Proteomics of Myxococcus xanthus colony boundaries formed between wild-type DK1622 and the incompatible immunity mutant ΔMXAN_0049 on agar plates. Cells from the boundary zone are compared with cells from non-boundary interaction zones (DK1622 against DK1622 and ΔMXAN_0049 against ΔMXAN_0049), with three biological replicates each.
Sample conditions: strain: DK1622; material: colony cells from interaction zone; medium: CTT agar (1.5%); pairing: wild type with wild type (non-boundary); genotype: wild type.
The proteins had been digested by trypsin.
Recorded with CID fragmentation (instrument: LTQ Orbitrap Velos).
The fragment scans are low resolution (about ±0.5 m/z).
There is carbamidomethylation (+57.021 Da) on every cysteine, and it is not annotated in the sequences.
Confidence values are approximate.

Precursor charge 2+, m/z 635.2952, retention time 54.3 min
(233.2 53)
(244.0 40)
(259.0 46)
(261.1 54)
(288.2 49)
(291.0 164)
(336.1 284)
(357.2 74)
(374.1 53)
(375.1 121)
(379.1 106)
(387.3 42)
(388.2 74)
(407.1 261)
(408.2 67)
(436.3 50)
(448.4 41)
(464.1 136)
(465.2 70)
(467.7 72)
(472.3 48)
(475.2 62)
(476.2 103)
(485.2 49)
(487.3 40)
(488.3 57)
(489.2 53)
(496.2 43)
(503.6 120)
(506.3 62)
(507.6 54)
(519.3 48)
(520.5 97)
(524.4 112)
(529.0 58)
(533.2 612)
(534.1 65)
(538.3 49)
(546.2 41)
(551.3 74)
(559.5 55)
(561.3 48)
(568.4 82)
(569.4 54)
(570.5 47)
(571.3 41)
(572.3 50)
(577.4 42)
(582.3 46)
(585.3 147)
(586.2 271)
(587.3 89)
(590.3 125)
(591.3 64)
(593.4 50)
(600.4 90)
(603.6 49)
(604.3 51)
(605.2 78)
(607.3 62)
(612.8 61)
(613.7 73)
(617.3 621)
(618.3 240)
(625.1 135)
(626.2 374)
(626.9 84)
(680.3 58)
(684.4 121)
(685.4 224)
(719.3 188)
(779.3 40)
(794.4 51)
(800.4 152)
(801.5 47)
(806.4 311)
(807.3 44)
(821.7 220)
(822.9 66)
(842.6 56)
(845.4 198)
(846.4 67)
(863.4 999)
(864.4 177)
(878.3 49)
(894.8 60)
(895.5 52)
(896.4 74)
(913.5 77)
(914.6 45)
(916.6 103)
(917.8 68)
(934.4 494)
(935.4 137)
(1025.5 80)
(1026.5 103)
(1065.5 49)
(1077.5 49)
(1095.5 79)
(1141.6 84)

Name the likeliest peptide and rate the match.
1. GFMAGSENTSLR [99%]

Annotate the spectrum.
{"288.2": "y2", "336.1": "b3", "357.2": "y3-18", "375.1": "y3", "379.1": "a4", "407.1": "b4", "408.2": "b4+i", "464.1": "b5", "476.2": "y4", "533.2": "y10^2 or b6-18", "551.3": "b6", "572.3": "y5-18", "590.3": "y5", "591.3": "y5+i", "626.2": "prec-18^2", "680.3": "b7", "719.3": "y6", "794.4": "b8", "806.4": "y7", "807.3": "y7+i", "845.4": "y8-18", "846.4": "y8-18+i", "863.4": "y8", "864.4": "y8+i", "878.3": "b9-17", "934.4": "y9", "935.4": "y9+i", "1065.5": "y10", "1077.5": "b11-18", "1095.5": "b11"}